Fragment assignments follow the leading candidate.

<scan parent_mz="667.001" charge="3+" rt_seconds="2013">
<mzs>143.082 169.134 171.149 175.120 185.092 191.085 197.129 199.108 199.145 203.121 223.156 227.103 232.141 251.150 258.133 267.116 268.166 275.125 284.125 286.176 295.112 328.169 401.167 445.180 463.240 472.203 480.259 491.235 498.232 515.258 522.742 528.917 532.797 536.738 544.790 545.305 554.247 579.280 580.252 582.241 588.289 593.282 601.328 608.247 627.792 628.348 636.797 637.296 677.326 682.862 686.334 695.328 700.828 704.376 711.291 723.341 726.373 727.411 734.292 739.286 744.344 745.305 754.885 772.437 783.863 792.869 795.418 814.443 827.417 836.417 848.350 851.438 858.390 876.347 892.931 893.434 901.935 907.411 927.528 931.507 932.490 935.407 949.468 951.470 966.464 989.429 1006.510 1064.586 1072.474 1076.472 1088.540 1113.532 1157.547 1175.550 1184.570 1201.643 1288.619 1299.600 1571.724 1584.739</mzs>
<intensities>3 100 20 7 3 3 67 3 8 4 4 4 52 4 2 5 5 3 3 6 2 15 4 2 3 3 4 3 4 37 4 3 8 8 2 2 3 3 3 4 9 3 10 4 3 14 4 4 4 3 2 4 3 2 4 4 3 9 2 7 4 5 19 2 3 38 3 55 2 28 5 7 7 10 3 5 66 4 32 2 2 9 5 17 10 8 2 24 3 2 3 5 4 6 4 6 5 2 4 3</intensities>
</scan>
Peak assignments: 169.134 -> a2; 175.120 -> y1; 197.129 -> b2; 223.156 -> HI-CO internal; 232.141 -> y2; 251.150 -> HI internal; 258.133 -> y5^2; 267.116 -> MY-CO internal; 275.125 -> HH internal; 284.125 -> PAD internal; 295.112 -> MY internal; 328.169 -> b3; 445.180 -> GSYH internal; 463.240 -> a4; 491.235 -> b4; 498.232 -> y5-NH3; 515.258 -> y5; 532.797 -> y10^2; 536.738 -> b9^2; 593.282 -> b10^2; 601.328 -> y11^2; 627.792 -> b11-H2O^2; 628.348 -> y6; 636.797 -> b11^2; 637.296 -> b11^2 isotope; 677.326 -> b12-H2O^2; 682.862 -> y12^2; 686.334 -> b12^2; 726.373 -> y13^2; 727.411 -> y7; 754.885 -> y14^2; 814.443 -> y8; 827.417 -> y15-H2O^2; 836.417 -> y15^2; 892.931 -> y16-H2O^2; 893.434 -> y16-H2O^2 isotope; 901.935 -> y16^2; 907.411 -> a8; 927.528 -> y9; 935.407 -> b8; 951.470 -> y17^2; 1064.586 -> y10; 1072.474 -> b9; 1201.643 -> y11
Call: PVMYGSYHHISVLPADGR
Confidence: near certain, 99%
Elemental formula: C90H135N25O25S
Intensity explained: 70%
Bonds covered: 15 of 17
Protein's organism: Photorhabdus laumondii
Precursor neutral mass: 1997.981 Da

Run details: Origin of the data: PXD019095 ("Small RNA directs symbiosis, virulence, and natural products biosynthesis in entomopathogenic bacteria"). Taxonomy: Photorhabdus laumondii. The digesting enzyme was trypsin. Spectra were acquired on Q Exactive.